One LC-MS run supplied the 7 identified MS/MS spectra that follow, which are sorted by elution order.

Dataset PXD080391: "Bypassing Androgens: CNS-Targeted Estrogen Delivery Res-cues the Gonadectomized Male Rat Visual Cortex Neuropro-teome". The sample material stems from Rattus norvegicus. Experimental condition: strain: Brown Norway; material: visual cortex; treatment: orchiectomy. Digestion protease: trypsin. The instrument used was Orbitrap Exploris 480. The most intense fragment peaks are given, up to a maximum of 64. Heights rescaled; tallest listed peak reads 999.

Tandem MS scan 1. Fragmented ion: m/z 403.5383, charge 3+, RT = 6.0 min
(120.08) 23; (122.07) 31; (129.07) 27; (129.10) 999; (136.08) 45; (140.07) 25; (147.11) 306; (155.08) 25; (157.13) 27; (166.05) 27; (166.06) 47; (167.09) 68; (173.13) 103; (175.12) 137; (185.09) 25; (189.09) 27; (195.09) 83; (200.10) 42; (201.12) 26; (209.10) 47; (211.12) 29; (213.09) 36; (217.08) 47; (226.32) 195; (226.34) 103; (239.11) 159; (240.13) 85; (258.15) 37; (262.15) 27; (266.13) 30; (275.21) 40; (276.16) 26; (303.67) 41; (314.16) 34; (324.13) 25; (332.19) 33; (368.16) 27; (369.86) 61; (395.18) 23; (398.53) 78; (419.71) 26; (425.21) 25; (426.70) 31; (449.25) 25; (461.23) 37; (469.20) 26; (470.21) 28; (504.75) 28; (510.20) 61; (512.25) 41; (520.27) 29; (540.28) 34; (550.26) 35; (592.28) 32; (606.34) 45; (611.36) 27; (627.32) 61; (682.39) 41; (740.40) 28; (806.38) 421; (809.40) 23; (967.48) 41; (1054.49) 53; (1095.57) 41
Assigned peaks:
147.11 y(1)
332.19 y(3)
540.28 y(5)
627.32 y(6)
314.16 y(6)(2+)
740.40 y(7)
369.86 y(10)(3+)
239.11 b(2)
368.16 b(3)
469.20 b(4)
806.38 b(7)
129.10 y(1)-18
258.15 y(2)-17
211.12 a(2)
266.13 int(HAG)
Best hit: THETLSHAGQK
Estimated confidence: 99%
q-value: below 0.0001; Protein match: TPD52 like 1 (Tpd52l1, A0A8I6G8U7); Protein positions: 99-109

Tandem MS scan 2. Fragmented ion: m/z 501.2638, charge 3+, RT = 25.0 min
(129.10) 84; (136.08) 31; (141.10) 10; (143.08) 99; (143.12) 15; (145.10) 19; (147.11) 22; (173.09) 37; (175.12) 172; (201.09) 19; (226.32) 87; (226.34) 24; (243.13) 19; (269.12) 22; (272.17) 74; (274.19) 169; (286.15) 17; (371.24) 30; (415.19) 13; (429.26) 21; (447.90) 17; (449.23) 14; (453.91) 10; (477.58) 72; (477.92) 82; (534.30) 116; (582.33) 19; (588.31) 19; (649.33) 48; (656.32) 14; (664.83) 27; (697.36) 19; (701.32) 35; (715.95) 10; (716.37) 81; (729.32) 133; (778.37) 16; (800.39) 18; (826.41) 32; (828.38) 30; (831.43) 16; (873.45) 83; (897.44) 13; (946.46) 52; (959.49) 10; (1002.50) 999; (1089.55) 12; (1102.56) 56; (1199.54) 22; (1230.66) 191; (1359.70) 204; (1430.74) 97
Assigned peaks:
175.12 y(1)
272.17 y(2)
371.24 y(3)
534.30 y(4)
649.33 y(5)
778.37 y(6)
946.46 y(8)
1102.56 y(9)
1230.66 y(10)
1359.70 y(11)
453.91 y(11)(3+)
1430.74 y(12)
477.58 y(12)(3+)
143.08 b(2)
136.08 imm(Y)
477.92 y(12)(3+) iso1
Best hit: AAEKRPAEDYVPR
Estimated confidence: 99%
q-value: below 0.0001

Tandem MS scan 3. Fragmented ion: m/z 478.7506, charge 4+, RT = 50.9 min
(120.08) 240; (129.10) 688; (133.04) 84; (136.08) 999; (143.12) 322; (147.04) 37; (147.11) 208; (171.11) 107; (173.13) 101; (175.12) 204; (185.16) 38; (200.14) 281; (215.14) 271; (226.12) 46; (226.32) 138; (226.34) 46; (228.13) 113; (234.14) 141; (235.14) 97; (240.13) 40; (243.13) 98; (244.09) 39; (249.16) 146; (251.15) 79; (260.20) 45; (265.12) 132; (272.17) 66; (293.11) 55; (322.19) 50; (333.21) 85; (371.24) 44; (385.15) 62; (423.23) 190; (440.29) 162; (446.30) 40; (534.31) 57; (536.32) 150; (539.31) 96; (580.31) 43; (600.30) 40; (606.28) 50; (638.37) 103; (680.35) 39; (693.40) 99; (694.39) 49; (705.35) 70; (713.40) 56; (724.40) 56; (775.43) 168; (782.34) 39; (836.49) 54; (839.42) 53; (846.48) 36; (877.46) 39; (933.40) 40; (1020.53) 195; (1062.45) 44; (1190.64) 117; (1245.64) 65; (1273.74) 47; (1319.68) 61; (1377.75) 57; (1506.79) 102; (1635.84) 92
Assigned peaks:
147.11 y(1)
234.14 y(2)
333.21 y(3)
446.30 y(4)
836.49 y(7)
1377.75 y(12)
1506.79 y(13)
1635.84 y(14)
600.30 y(15)(3+)
129.10 y(1)-18
215.14 y(4)-17(2+)
249.16 a(2)
120.08 imm(F)
136.08 imm(Y)
Best hit: IYEENDRGVFDKIVSK
Estimated confidence: 99%
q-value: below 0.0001; Protein match: Secretogranin-3 (Scg3, P47868); Protein positions: 162-177
Likely co-fragmented peptide: IKNEIDSTLTFR [z=3] - y(1) 175.12, y(2) 322.19, y(3) 423.23, y(4) 536.32, y(6) 724.40, y(7) 839.42

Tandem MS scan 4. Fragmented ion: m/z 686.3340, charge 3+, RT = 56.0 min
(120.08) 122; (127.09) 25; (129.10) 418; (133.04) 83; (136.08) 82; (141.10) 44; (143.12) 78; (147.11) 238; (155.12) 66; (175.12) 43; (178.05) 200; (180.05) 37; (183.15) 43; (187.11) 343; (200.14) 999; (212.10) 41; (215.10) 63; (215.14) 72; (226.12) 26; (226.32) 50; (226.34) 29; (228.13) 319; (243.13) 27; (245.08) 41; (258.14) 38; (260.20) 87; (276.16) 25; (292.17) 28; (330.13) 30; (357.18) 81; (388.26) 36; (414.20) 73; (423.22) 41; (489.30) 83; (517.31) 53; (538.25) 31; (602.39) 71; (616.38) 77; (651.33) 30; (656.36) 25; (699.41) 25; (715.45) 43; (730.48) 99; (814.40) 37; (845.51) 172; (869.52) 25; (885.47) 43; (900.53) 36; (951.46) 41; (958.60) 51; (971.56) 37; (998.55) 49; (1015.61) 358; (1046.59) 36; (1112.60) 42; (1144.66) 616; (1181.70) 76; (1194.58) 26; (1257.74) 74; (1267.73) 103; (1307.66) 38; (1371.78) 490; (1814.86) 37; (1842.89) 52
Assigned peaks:
147.11 y(1)
276.16 y(2)
423.22 y(3)
538.25 y(4)
651.33 y(5)
814.40 y(6)
951.46 y(7)
1194.58 y(9)
1307.66 y(10)
1842.89 y(14)
215.10 b(2)
330.13 b(3)
129.10 y(1)-18
258.14 y(2)-18
187.11 a(2)
120.08 imm(F)
136.08 imm(Y)
Best hit: DVDEYKLKDHYLDFEK
Estimated confidence: 99%
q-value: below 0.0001; Protein match: Pleckstrin and Sec7 domain containing 3 (Psd3, A0A8I5Y8H6); Protein positions: 1211-1226
Likely co-fragmented peptide: NIEGIDKLTQLK [z=2] - b(2) 228.13, y(2) 260.20, b(3) 357.18, y(3) 388.26, b(4) 414.20, y(4) 489.30, y(5) 602.39, y(6) 730.48, y(7) 845.51, y(8) 958.60, y(9) 1015.61, b(10) 1112.60, y(10) 1144.66, y(11) 1257.74

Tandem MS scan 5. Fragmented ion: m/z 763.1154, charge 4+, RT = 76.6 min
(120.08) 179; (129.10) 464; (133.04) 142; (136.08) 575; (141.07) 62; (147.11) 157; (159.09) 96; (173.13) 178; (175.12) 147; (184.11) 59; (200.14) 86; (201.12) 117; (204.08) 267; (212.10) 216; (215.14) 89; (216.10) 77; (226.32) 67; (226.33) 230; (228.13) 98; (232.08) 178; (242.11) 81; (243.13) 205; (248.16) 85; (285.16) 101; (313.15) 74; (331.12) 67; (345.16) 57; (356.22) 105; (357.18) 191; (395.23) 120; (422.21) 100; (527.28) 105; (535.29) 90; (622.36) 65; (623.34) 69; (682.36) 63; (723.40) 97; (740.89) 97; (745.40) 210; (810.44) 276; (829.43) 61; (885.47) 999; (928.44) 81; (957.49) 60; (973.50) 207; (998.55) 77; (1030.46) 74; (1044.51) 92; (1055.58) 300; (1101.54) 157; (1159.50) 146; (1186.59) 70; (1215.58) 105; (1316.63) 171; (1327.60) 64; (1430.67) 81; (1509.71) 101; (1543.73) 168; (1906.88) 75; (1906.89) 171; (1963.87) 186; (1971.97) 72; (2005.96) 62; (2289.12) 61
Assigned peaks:
147.11 y(1)
248.16 y(2)
395.23 y(3)
622.36 y(5)
723.40 y(6)
810.44 y(7)
973.50 y(8)
232.08 b(2)
345.16 b(3)
1030.46 b(9)
1159.50 b(10)
1327.60 b(12)
1963.87 b(17)
129.10 y(1)-18
133.04 a(1)
204.08 a(2)
120.08 imm(F)
136.08 imm(Y)
Best hit: C(+57.02)ALDLRDGEEPAKEYTDIYSTNIFTK
Estimated confidence: 99%
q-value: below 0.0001; Protein match: Arylsulfatase B (Arsb, P50430); Protein positions: 187-212
Likely co-fragmented peptide: LENLGIPEEELLR [z=2] - y(1) 175.12, b(2) 243.13, b(3) 357.18, b(5) 527.28, y(7) 885.47, y(8) 998.55, y(9) 1055.58

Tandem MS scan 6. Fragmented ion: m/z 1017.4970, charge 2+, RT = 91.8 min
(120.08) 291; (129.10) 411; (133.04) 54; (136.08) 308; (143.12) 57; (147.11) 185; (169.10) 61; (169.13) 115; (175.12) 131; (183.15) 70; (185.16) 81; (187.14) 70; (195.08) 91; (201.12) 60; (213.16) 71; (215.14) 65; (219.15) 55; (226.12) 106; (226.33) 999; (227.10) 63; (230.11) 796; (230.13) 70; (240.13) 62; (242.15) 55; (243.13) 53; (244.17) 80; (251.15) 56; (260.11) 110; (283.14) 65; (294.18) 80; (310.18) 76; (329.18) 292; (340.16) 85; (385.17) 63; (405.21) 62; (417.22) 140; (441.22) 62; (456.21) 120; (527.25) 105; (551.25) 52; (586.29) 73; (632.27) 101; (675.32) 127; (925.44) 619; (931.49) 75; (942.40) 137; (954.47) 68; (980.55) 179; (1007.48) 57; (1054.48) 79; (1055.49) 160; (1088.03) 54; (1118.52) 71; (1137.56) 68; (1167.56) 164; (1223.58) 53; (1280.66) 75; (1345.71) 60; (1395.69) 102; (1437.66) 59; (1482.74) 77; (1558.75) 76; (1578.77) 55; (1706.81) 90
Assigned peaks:
147.11 y(1)
294.18 y(2)
586.29 y(4)
925.44 y(7)
1054.48 y(8)
1167.56 y(9)
1280.66 y(10)
1395.69 y(11)
1558.75 y(12)
230.11 b(2)
329.18 b(3)
129.10 y(1)-18
405.21 y(3)-18
340.16 int(PQN)
632.27 int(PQNYE)
120.08 imm(F)
136.08 imm(Y)
Best hit: TQVFYDILEPQNYEFK
Estimated confidence: 99%
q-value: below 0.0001

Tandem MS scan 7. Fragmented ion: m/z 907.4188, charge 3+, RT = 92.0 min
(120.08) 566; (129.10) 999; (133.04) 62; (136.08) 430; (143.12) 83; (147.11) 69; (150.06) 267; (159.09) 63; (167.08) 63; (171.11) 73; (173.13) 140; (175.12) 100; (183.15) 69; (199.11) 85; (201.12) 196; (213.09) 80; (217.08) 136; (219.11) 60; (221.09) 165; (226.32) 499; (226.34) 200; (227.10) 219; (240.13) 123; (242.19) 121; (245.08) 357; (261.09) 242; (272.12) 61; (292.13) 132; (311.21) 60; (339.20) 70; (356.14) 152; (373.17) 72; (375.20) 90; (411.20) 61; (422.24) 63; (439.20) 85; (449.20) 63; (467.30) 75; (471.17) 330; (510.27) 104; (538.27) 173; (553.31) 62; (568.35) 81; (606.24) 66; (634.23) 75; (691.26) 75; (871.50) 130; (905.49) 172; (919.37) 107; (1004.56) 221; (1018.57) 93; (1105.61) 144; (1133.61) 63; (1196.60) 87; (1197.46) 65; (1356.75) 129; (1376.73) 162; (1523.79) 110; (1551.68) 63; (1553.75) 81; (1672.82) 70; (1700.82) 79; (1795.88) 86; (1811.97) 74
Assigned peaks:
150.06 y(1)
1197.46 y(10)
221.09 b(2)
292.13 b(3)
439.20 b(4)
538.27 b(5)
905.49 b(9)
1004.56 b(10)
1105.61 b(11)
553.31 b(11)(2+)
1376.73 b(14)
1523.79 b(15)
261.09 y(2)-18
411.20 a(4)
510.27 a(5)
240.13 int(PAA)
272.12 int(VGD)
339.20 int(PAAV)
356.14 int(PEE)
373.17 int(TVGD)
375.20 int(GAFV)
449.20 int(DYGL)
471.17 int(PEED)
634.23 int(PEEDY)
691.26 int(PEEDYG)
120.08 imm(F)
136.08 imm(Y)
Best hit: YGAFVKPAAVTVGDFPEEDYGLDEM
Estimated confidence: 90%
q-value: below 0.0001